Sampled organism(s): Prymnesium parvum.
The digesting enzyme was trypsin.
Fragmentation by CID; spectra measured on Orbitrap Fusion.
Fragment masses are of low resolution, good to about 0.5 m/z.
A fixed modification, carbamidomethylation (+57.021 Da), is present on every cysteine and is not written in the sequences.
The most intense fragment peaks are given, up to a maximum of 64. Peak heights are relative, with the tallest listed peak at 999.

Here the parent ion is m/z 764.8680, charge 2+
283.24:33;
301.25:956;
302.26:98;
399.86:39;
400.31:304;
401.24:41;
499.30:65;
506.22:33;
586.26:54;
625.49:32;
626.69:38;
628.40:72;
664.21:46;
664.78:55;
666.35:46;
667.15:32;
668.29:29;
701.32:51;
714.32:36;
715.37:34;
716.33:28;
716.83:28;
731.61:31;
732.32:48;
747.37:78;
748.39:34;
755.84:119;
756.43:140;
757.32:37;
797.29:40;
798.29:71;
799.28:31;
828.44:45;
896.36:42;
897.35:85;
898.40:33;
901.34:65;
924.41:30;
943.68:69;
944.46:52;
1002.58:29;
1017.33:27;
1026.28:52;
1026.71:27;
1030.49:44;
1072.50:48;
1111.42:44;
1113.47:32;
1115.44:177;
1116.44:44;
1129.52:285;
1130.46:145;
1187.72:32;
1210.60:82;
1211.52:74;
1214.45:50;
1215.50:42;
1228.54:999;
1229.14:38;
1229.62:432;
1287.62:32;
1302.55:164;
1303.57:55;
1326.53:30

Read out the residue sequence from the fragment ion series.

Precursor m/z 764.8680, charge 2+, neutral mass 1527.721 Da.

y ladder, read from the C-terminal end, beginning with water plus a proton (19.018):
y? 301.25: +282.23 = a gap of unknown composition
y? 400.31: +99.06 = V
y? 499.30: +98.99 = V
y? 628.40: +129.10 = E
y? 828.44: +200.04 = a gap that could be A + E, or L/I + S, or T + V
y? 1072.50: +244.06 = a gap that could be D + E, or F + P, or L/I + M, or M(+15.99) + P
y? 1302.55: +230.05 = a gap that could be D + D, or E + T, or M + V
Last y ion to whole peptide (MH+): 226.18 = a gap that could be E + P, or L/I + L/I

In the b series, reading runs from the N-terminus and begins at a proton (1.007):
b? 586.26: +585.25 = a gap of unknown composition
b? 701.32: +115.06 = D
b? 901.34: +200.02 = a gap that could be A + E, or L/I + S, or T + V
b? 1030.49: +129.15 = E
b? 1129.52: +99.03 = V
b? 1228.54: +99.02 = V
From the last b ion to the whole peptide (MH+, less water): 282.18 = a gap of unknown composition

b 586.26 plus y 1072.50 differs from the neutral mass plus two protons by 129.02 = E

Putting the steps together: [gap 226.18][gap 230.05]ED[gap 200.02]EVV[gap 282.23]. This is not a full sequence.

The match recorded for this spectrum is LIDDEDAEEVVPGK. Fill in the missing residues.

226.18 = LI (calculated 226.168)
230.05 = DD (calculated 230.054)
200.02 = AE (calculated 200.080)
282.23 = PGK (calculated 282.169)
Total: 1527.730 Da calculated, 1527.721 Da from the precursor.

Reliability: 0.99
Peak assignments: 301.25 is y3 +PGK, 400.31 is y4 +V, 499.30 is y5 +V, 628.40 is y6 +E, 828.44 is y8 +AE, 1072.50 is y10 +ED, 1302.55 is y12 +DD, 586.26 is b5, 701.32 is b6 +D, 901.34 is b8 +AE, 1030.49 is b9 +E, 1129.52 is b10 +V, 1228.54 is b11 +V, 283.24 is y3-H2O, 1111.42 is b10-H2O, 1210.60 is b11-H2O, 755.84 is precursor-H2O^2+, 401.24 is y4 isotope, 1130.46 is b10 isotope, 1211.52 is b11-H2O isotope, 1303.57 is y12 isotope